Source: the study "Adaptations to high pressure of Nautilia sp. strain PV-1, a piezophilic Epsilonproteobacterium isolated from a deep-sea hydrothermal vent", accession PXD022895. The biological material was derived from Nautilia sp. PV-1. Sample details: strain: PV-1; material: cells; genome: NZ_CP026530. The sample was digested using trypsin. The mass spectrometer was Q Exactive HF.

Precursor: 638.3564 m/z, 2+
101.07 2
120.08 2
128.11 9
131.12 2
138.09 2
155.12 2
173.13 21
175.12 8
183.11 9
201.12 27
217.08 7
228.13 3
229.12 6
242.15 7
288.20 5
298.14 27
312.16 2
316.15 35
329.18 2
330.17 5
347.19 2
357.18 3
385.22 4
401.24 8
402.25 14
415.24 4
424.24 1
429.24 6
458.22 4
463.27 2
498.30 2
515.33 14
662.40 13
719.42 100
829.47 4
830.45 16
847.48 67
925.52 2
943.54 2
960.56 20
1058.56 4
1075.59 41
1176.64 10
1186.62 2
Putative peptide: unknown
Measured neutral mass: 1274.698 Da